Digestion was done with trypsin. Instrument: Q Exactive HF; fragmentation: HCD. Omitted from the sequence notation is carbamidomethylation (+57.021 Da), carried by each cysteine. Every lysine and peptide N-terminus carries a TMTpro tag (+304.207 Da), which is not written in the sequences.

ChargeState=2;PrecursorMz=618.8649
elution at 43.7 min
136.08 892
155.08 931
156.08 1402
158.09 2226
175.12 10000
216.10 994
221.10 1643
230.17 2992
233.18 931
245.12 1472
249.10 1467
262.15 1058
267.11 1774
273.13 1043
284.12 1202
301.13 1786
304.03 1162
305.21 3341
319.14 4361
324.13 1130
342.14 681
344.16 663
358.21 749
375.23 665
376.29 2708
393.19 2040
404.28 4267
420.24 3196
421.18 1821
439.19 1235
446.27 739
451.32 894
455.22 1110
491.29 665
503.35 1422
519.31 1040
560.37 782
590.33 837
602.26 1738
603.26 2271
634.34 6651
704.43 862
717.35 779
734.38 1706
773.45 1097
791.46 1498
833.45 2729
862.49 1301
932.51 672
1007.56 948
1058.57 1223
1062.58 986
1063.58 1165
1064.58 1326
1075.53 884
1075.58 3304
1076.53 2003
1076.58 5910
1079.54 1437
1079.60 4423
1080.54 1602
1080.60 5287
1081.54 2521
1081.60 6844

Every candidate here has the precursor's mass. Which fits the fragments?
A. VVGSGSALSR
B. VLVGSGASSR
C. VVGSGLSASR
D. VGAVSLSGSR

It's A: VVGSGSALSR. Matched b and y ion counts: 13 for A, 4 for B, 9 for C and 4 for D.

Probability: 99%
Annotated peaks:
y1+ 175.12
y2+ 262.15
y3+ 375.23
y4+ 446.27
y6+ 590.33
y8+ 734.38
y9+ 833.45
b1+ 404.28
b2+ 503.35
b3+ 560.37
b5+ 704.43
b6+ 791.46
b7+ 862.49
y1-NH3+ 158.09
y2-NH3+ 245.12
y3-NH3+ 358.21
y8-NH3+ 717.35
b6-H2O+ 773.45
a1+ 376.29
int GSA 216.10
cleaved tag 305.21